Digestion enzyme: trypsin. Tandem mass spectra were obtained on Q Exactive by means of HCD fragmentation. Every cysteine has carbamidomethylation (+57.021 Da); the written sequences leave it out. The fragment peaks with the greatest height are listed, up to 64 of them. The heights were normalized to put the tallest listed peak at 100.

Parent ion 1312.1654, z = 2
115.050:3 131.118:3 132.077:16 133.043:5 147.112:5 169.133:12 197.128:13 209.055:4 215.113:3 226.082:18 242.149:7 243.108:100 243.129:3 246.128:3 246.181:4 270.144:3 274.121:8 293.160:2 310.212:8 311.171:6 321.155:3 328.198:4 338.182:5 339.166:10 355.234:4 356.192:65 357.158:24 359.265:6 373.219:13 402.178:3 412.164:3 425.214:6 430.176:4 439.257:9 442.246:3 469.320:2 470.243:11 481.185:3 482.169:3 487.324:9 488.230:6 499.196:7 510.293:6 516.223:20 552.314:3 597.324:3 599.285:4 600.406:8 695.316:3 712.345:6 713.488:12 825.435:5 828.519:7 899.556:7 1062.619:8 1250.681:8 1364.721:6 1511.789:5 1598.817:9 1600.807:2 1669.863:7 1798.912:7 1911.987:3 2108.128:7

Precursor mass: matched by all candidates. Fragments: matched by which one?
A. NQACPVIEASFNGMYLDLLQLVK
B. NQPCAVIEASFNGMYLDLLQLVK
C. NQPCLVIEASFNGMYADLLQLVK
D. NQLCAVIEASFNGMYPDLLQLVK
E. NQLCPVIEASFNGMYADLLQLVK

E, sequence NQLCPVIEASFNGMYADLLQLVK.

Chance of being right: 99%
Annotated peaks:
| m/z | ion |
|---|---|
| 147.11 | y1 |
| 246.18 | y2 |
| 359.27 | y3 |
| 487.32 | y4 |
| 600.41 | y5 |
| 713.49 | y6 |
| 828.52 | y7 |
| 899.56 | y8 |
| 1062.62 | y9 |
| 1250.68 | y11 |
| 1364.72 | y12 |
| 1511.79 | y13 |
| 1598.82 | y14 |
| 1669.86 | y15 |
| 1798.91 | y16 |
| 1911.99 | y17 |
| 243.11 | b2 |
| 356.19 | b3 |
| 516.22 | b4 |
| 712.35 | b6 |
| 825.44 | b7 |
| 226.08 | b2-NH3 |
| 338.18 | b3-H2O |
| 339.17 | b3-NH3 |
| 499.20 | b4-NH3 |
| 695.32 | b6-NH3 |
| 215.11 | a2 |
| 328.20 | a3 |
| 488.23 | a4 |
| 169.13 | int(PV-CO) |
| 197.13 | int(PV) |
| 242.15 | int(QL) |
| 246.13 | int(LC-CO) |
| 274.12 | int(LC) |
| 310.21 | int(PVI) |
| 355.23 | int(LLQ) |
| 357.16 | int(CPV) |
| 402.18 | int(QLC) |
| 439.26 | int(PVIE) |
| 470.24 | int(LCPV) |
| 510.29 | int(PVIEA) |
| 597.32 | int(PVIEAS) |
| 133.04 | imm C(cam) |